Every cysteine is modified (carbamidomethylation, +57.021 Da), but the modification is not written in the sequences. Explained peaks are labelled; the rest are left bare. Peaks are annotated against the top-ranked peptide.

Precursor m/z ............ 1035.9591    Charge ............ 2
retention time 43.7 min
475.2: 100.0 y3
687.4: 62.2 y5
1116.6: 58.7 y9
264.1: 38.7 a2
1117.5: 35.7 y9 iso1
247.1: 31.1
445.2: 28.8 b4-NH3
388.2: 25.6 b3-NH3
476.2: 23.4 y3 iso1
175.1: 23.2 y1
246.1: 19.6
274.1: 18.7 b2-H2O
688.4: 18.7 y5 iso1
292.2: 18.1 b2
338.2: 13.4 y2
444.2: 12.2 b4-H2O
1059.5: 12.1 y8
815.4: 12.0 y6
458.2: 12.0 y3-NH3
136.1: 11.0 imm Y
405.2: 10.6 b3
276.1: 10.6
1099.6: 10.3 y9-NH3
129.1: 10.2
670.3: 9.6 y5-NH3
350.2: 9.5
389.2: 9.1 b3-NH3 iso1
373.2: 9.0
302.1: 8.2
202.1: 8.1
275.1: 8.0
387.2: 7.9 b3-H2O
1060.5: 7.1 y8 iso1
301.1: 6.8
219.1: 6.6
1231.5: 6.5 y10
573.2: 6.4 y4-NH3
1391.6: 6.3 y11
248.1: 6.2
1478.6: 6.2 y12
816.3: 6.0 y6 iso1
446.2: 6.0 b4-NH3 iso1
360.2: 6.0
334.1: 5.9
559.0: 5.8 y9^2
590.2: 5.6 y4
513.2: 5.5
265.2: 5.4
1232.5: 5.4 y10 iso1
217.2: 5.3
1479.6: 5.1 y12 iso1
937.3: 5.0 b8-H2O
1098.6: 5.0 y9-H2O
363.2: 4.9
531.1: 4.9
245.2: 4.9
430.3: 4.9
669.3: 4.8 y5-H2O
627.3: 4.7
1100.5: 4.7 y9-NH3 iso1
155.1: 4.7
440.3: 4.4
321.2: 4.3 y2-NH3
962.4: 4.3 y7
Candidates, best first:
  QYLGMSCDGPFKPDHYR	99%
Modifications: only the fixed ones
Molecular formula: C91H131N25O27S2
Calculated monoisotopic mass: 2069.9088 Da
Bond coverage: 14 of 16
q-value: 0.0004
Protein: Adenosylhomocysteinase (AHCY, P23526)
Location: 415-431
Precursor neutral mass: 2069.904 Da
Residues whose order the peaks leave open: Q1-Y2, G4-M5

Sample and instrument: Sampled organism(s): Homo sapiens. Sample details: run type: fraction series; strain: HCCLM3; material: cultured cells; health: hepatocellular carcinoma; medium: DMEM with 10% fetal bovine serum; extract: whole-cell lysate tryptic peptides, high-pH reversed-phase fractionated; fraction: 4. Digest: trypsin. Spectra from Q Exactive HF, fragmentation method HCD. Expect fragment mass errors of up to 0.5 m/z.